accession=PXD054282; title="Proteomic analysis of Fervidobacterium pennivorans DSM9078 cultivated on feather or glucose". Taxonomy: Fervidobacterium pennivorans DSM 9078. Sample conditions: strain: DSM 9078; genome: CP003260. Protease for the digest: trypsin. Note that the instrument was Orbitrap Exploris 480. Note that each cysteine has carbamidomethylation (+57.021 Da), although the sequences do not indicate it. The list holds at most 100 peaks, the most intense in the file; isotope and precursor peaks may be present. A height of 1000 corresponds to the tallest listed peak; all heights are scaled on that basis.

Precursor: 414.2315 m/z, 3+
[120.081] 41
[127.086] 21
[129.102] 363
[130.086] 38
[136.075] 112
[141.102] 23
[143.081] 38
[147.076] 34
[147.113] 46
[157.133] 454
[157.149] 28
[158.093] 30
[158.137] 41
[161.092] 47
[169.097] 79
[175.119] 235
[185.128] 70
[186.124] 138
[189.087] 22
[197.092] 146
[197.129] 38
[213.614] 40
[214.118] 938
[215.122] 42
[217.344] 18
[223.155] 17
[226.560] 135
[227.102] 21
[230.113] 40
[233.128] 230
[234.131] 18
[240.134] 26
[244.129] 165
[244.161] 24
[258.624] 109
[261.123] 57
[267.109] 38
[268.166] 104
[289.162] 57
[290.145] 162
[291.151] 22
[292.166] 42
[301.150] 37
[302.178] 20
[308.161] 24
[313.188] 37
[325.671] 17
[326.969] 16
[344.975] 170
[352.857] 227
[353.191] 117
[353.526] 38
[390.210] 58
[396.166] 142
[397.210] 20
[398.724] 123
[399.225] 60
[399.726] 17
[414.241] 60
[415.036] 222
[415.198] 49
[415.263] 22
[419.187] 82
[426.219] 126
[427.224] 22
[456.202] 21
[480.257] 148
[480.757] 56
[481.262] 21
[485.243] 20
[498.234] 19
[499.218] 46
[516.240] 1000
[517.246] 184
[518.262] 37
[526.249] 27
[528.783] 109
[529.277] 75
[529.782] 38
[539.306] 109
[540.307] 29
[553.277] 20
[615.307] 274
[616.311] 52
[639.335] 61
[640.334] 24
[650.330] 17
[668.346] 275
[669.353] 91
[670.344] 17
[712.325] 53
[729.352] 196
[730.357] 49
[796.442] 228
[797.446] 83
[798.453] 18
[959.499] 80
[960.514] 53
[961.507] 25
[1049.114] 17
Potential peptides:
1. ALPYKEIHNR: near certain, 99%
Mods: none | Backbone bonds with an ion: 8 of 9 | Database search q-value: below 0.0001 | Protein's organism: Fervidobacterium pennivorans
Peak identities: 136.075 is imm(Y), 157.133 is a2, 158.093 is y1-NH3, 158.137 is a2 isotope, 175.119 is y1, 185.128 is b2, 213.614 is y3++, 289.162 is y2, 325.671 is y5-H2O++, 352.857 is y8+++, 353.191 is y8+++ isotope, 353.526 is y8+++ 2nd isotope, 390.210 is y6-NH3++, 398.724 is y6++, 399.225 is y6++ isotope, 399.726 is y6++ 2nd isotope, 426.219 is y3, 427.224 is y3 isotope, 480.257 is y7++, 480.757 is y7++ isotope, 481.262 is y7++ 2nd isotope, 518.262 is int(PYKE), 528.783 is y8++, 539.306 is y4, 540.307 is y4 isotope, 650.330 is y5-H2O, 668.346 is y5, 669.353 is y5 isotope, 796.442 is y6, 797.446 is y6 isotope, 798.453 is y6 2nd isotope, 959.499 is y7
Further peaks fit a co-eluting peptide: VNVPEDR, charge 2, m/z 414.71; its peaks: 214.118 is b2, 290.145 is y2, 313.188 is b3, 419.187 is y3, 516.240 is y4, 615.307 is y5, 729.352 is y6